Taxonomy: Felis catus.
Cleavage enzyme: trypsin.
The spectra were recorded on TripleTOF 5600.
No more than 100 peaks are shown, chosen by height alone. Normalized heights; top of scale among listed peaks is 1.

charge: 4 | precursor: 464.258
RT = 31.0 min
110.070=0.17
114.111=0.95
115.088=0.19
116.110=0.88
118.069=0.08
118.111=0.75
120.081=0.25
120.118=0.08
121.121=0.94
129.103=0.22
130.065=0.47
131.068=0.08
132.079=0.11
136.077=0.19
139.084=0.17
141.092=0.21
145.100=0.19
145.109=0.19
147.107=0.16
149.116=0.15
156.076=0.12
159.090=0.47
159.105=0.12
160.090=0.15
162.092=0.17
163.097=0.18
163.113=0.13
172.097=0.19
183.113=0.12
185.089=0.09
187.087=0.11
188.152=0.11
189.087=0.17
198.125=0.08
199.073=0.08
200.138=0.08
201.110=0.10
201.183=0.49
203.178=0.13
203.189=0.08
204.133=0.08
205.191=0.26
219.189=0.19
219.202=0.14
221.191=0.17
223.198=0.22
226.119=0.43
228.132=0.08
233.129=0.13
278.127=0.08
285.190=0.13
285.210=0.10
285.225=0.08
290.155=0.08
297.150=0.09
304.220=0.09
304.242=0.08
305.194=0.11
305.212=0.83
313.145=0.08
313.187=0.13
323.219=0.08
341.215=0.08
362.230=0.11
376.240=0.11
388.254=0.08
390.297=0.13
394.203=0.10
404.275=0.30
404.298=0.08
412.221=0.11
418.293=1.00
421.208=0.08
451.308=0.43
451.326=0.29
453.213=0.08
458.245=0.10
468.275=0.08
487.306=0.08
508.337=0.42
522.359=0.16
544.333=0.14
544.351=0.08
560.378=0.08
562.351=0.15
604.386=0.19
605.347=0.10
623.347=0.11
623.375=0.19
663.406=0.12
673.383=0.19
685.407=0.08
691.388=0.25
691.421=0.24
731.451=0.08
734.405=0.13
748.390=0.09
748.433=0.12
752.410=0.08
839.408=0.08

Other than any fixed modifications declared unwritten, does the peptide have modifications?
Yes. To be listed: an iTRAQ 8-plex tag on the N-terminus and an iTRAQ 8-plex tag on K11.

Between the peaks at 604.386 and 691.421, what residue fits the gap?
Difference 87.035, in line with serine (S) (residue mass 87.032).

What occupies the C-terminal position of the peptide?
Lysine, symbol K.

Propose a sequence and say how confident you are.
1) [iTRAQ8plex]-LWSPQVSEDGK[iTRAQ8plex] | very high

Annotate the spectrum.
y1 = 451.326, y2 = 508.337, y3 = 623.375, y4 = 752.410, b1 = 418.293, b2 = 604.386, b3 = 691.421, y3-H2O = 605.347, y4-H2O = 734.405, a1 = 390.297, a3 = 663.406, internal SPQV = 412.221, imm(W) = 159.090, tag ion = 305.212, reporter ion = 114.111, reporter ion = 116.110, reporter ion = 118.111, reporter ion = 120.118, reporter ion = 121.121

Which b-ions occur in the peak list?
b1, b2 and b3.